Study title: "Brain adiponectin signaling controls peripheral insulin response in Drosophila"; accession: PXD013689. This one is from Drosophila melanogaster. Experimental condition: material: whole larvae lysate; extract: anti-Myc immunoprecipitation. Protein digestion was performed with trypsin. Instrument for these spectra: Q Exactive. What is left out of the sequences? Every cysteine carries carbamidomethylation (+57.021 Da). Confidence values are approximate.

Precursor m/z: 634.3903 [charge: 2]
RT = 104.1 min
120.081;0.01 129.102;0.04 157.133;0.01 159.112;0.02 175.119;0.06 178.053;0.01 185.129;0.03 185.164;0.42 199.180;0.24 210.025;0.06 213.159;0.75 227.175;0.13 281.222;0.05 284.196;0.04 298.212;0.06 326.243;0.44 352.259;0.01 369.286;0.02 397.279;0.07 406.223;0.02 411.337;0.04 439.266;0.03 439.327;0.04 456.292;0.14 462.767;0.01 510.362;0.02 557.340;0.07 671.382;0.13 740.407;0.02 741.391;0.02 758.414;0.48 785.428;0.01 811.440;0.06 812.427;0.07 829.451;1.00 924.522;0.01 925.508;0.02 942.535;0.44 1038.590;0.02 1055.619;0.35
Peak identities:
829.451,y8
213.159,b2
758.414,y7
326.243,b3
942.535,y9
185.164,a2
1055.619,y10
199.180,int. LI-28
456.292,y4
227.175,int. LI
671.382,y6
557.340,y5
397.279,int. VLIA
812.427,y8-17
811.440,y8-18
175.119,y1
298.212,int. LIA
439.327,b4
439.266,y4-17
185.129,int. IA
741.391,y7-17
740.407,y7-18
925.508,y9-17
406.223,y8-18^2+
1038.590,y10-17
510.362,b5
924.522,y9-18
157.133,int. IA-28
462.767,y9-18^2+
Plausible peptides:
* LVLIASNTPALR	0.99
Molecular formula: C57H102N16O16 | Error: +0.1 ppm | Neutral mass: 1266.766 Da | Order not fixed by the main ion series: L1-V2, P9-L11